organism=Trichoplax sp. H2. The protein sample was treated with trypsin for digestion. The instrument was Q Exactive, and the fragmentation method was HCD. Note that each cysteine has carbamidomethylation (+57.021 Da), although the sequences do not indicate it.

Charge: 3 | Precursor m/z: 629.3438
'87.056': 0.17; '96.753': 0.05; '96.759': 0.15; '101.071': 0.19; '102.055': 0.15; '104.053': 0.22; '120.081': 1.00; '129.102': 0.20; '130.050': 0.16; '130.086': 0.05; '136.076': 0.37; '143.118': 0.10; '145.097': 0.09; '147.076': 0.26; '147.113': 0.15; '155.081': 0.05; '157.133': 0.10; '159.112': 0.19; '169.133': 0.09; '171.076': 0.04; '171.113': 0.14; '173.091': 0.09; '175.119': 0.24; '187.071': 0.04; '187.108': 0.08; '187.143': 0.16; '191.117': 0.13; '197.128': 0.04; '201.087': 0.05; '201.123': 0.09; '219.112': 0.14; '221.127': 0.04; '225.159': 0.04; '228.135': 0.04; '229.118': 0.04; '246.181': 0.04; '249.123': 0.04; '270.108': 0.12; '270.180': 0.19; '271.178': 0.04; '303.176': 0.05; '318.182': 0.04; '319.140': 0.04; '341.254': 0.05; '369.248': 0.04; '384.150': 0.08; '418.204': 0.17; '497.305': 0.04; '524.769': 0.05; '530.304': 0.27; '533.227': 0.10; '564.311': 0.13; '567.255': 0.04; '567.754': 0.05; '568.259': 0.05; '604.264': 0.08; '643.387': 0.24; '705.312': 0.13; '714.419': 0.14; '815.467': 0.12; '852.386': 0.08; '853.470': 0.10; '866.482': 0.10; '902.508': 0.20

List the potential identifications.
IGVVGAGIEGMSTAINIQR (0.99)

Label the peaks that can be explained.
y1	175.119
y2	303.176
y4	530.304
y5	643.387
y6	714.419
y7	815.467
y8	902.508
b2	171.113
b3	270.180
b4	369.248
b6	497.305
b10	853.470
a2	143.118
a4	341.254
VGA internal	228.135
immonium N	87.056
immonium Q	101.071
immonium E	102.055
immonium M	104.053
Probably co-isolated: FAVYDFQYFTADGGER (3+, m/z 629.29): b2 219.112, b3 318.182, y4 418.204, y5 533.227, y6 604.264, y7 705.312, y8 852.386